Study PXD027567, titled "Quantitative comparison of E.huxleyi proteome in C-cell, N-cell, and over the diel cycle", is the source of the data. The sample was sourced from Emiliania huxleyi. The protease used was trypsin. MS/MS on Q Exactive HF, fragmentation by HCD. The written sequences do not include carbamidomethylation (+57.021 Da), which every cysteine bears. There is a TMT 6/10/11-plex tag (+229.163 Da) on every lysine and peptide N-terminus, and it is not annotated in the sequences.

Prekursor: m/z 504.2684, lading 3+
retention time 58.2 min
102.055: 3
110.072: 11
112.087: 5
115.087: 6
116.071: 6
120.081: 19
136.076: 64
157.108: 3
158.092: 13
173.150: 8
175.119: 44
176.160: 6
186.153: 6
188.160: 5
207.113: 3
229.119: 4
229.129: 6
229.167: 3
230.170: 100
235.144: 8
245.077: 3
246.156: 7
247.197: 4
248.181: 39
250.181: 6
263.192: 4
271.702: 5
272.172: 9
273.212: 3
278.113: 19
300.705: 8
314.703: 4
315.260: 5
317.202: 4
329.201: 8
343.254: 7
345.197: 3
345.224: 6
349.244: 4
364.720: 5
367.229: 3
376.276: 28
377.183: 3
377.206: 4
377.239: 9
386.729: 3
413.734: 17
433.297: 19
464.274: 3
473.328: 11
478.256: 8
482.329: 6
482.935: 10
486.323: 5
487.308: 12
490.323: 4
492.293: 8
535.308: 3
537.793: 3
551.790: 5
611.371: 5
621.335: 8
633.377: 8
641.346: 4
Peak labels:
y1 +R	175.119
y2 +A	246.156
y3 +V	345.224
y4 +F	492.293
y5 +E	621.335
b1 +L	343.254
b2++ +R	250.181
b3++ +E	314.703
y1-H2O	157.108
y1-NH3	158.092
y2-NH3	229.129
b2-NH3	482.329
b3-NH3	611.371
a1	315.260
parent-CH4SO+++	482.935
immonium E	102.055
immonium R-NH3	112.087
immonium F	120.081
intact tag	230.170
Possible sequences:
  LREM[Oxidation]DEFVAR (99%)
Precursor error: +1.4 ppm | Intensity explained: 40% | Protein's organism: Emiliania huxleyi | Precursor neutral mass: 1509.783 Da | Order taken from the database: M4-D5